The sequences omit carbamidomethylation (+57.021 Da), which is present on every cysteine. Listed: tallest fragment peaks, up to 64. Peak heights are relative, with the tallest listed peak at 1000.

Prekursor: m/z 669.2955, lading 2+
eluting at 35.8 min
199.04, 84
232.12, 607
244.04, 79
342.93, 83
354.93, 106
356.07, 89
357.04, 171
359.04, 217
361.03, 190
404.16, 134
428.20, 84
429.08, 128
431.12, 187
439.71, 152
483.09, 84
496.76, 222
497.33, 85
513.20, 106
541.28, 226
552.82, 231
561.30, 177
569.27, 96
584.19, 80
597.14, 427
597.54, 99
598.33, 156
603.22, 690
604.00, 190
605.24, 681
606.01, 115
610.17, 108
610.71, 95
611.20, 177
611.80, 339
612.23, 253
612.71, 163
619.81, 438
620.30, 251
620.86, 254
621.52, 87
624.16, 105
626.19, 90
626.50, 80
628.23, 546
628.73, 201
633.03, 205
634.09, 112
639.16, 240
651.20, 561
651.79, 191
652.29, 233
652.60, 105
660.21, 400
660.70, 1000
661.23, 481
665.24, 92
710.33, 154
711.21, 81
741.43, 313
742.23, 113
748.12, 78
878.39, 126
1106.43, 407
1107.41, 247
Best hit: DTENHISHGDGR
Chance of being right: 0.99
Alternative assignments: nothing close
PTMs: none
Formula: C52H80N20O22
Calculated mass: 1336.5756 Da
Precursor mass error: +0.6 ppm
Explained intensity: 40%
Backbone bonds with an ion: 8 of 11
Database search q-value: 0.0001
From protein: MAP/microtubule affinity-regulating kinase 3 (Mark3, Q03141)
Neutral mass: 1336.576 Da
Stretches of unproven order: E3-N4, G9-D10, G11-R12
Labelled peaks: 660.70 prec-H2O²⁺, 232.12 y2, 628.23 y6, 661.23 prec-NH3²⁺, 597.14 b5, 1106.43 b10, 611.80 y11²⁺, 741.43 y7, 1107.41 b10 isotope, 541.28 y5, 561.30 y10²⁺, 611.20 y6-NH3, 710.33 b6, 439.71 y8²⁺, 404.16 y4, 878.39 y8, 569.27 a5, 199.04 b2-H2O, 711.21 b6 isotope

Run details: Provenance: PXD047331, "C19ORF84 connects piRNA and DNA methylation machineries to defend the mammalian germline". Source species: Mus musculus. The proteins underwent trypsin digestion. For these measurements the instrument was Orbitrap Fusion Lumos and fragmentation was done by HCD. Low-resolution MS/MS; allow 0.5 m/z on fragment masses.